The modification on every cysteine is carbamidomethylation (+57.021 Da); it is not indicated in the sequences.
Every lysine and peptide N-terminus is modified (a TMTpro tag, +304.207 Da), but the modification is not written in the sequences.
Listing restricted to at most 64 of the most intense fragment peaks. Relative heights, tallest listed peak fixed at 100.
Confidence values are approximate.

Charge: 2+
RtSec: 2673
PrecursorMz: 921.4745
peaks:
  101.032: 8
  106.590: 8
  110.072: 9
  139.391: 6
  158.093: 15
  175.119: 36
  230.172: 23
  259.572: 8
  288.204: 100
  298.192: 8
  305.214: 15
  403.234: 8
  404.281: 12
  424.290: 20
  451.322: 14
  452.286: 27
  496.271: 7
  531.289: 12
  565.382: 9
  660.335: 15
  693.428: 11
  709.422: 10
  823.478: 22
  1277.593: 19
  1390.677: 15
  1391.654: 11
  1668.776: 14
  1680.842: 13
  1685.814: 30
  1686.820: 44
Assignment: FLGSNVMEEQDLR
Match probability: 0.99
Molecular formula: C73[13C]7H129N19[15N]2O26S; Theoretical neutral mass: 1840.9314 Da; Precursor mass error: +1.7 ppm; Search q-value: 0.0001
What each peak is: y_1 +R (175.12) | y_2 +L (288.20) | y_3 +D (403.23) | y_4 +Q (531.29) | y_5 +E (660.34) | y_11 (1277.59) | y_12 +L (1390.68) | b_1 +F (452.29) | b_4 +LGS (709.42) | b_5 +N (823.48) | y_1-NH3 (158.09) | a_1 (424.29) | tag ion (305.21)

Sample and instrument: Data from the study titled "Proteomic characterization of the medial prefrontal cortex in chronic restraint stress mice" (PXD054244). The sample originates from Mus musculus. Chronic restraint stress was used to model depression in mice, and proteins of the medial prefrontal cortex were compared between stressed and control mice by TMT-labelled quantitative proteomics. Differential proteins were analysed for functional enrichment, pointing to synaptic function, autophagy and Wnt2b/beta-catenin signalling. The sample: material: medial prefrontal cortex. Proteins were subjected to digestion with trypsin. The data come from Orbitrap Fusion Lumos.